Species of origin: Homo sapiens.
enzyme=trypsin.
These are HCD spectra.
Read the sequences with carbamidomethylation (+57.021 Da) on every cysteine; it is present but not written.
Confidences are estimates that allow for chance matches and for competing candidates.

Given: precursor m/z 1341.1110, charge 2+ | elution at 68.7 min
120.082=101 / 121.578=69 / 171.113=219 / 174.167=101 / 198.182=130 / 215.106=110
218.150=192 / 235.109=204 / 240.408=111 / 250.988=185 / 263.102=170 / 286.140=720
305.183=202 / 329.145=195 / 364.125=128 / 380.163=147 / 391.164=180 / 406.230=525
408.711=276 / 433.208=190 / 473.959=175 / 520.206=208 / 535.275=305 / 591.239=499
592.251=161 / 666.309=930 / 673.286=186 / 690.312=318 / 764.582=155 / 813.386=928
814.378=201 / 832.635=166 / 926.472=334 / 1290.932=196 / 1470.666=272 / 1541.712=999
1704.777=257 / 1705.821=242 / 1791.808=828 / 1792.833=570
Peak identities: 120.082 -> immonium F; 171.113 -> b2; 218.150 -> y2; 235.109 -> internal YA; 263.102 -> internal DF; 286.140 -> b3; 305.183 -> y3; 329.145 -> internal QEA; 391.164 -> internal DFQ; 406.230 -> y4; 433.208 -> b4; 520.206 -> internal DFQE; 535.275 -> y5; 666.309 -> y6; 673.286 -> b6-NH3; 690.312 -> b6; 813.386 -> y7; 926.472 -> y8; 1470.666 -> y13; 1541.712 -> y14; 1704.777 -> y15; 1791.808 -> y16
Suggested sequence: AVDFQEAQSYADDNSLLFMETSAK isolated at M+1 0.90
Mods: none | Formula: C116H174N28O43S | Share of listed intensity explained: 70% | Cleavages seen: 15 of 23 | Protein: Ras-related protein Rab-5A (RAB5A, P20339) | Position in protein: 142-165 | Taxon: Homo sapiens | Precursor neutral mass: 2680.207 Da (M+1 peak)